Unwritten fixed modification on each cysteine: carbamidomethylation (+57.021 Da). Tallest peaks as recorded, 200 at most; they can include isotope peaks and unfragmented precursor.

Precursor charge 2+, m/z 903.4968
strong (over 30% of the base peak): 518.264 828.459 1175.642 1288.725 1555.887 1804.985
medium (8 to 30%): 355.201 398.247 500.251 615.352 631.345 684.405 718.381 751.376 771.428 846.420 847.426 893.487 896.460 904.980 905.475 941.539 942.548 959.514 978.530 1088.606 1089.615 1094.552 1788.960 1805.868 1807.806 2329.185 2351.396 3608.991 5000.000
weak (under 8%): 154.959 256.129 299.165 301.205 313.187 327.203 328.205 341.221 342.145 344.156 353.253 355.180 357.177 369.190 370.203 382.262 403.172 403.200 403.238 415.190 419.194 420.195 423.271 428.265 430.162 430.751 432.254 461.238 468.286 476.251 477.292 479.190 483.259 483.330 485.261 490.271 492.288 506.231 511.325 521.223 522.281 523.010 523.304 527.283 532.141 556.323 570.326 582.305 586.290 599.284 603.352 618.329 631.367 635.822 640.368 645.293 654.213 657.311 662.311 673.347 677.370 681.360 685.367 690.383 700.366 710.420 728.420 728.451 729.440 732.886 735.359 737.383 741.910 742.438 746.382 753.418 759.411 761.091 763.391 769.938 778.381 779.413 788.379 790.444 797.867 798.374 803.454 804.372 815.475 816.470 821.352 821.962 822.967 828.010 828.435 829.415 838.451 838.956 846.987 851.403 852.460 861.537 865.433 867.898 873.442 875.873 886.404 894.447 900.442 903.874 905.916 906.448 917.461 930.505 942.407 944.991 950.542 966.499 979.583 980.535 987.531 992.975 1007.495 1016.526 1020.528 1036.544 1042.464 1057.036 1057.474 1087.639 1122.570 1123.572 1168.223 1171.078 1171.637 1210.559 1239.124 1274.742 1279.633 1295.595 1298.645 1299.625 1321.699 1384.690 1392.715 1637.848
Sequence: YSPAVISFLGSPIIDAR
Confidence in the match: 99%
Theoretical neutral mass: 1804.9723 Da
Precursor error: +3.7 ppm
Explained intensity: 39%
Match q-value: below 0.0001
Observed mass: 1804.979 Da
Order not fixed by the main ion series: P3-A4, P12-R17
Peak assignments: 684.405 [y6] | 771.428 [y7] | 828.459 [y8] | 941.539 [y9] | 1088.606 [y10] | 1175.642 [y11] | 1288.725 [y12] | 1555.887 [y15] | 821.962 [y16 2+] | 419.194 [b4] | 518.264 [b5] | 631.345 [b6] | 718.381 [b7] | 865.433 [b8] | 978.530 [b9] | 1122.570 [b11] | 344.156 [y3-NH3] | 570.326 [y5-NH3] | 753.418 [y7-H2O] | 769.938 [y15-NH3 2+] | 500.251 [b5-H2O] | 700.366 [b7-H2O] | 603.352 [a6] | 690.383 [a7] | 256.129 [internal-SPA] | 615.352 [internal-PAVISF] | 420.195 [b4 isotope] | 1089.615 [y10 isotope] | 1123.572 [b11 isotope]

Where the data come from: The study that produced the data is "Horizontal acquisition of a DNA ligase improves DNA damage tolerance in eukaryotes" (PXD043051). The specimen is from Adineta vaga. Proteins were digested with trypsin. Spectra were acquired on timsTOF Pro.